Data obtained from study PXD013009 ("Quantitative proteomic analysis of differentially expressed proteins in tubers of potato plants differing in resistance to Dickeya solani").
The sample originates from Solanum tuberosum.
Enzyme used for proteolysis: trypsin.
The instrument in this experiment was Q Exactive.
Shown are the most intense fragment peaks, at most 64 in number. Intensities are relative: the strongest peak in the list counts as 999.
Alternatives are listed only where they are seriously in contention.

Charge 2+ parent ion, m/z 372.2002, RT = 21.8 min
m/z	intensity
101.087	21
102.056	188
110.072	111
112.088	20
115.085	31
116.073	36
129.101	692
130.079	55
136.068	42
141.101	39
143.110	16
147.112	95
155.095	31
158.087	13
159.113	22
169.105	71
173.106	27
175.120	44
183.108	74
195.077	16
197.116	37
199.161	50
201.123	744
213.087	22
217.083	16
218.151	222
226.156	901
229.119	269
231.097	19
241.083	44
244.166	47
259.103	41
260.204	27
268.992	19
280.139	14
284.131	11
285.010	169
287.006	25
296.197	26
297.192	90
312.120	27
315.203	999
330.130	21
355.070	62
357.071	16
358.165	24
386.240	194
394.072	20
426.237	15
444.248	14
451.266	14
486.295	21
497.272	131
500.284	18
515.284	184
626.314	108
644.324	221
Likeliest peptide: VEEAPKA
How sure: 98%
Modified residues: none; Formula: C32H54N8O12; Theoretical neutral mass: 742.3861 Da; Error: -0.4 ppm; Explained intensity: 66%; Backbone bonds with an ion: 5 of 6; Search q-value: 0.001; Residues whose order the peaks leave open: K6-A7
Explained peaks: y2 +KA 218.15, y3 +P 315.20, y4 +A 386.24, y5 +E 515.28, y6 +E 644.32, b2 +VE 229.12, b3 +E 358.17, y3-H2O 297.19, y5-H2O 497.27, y6-H2O 626.31, a2 201.12, internal-PK 226.16, internal-EEA-H2O 312.12, internal-EEA 330.13, internal-EAPK 426.24, E immonium 102.06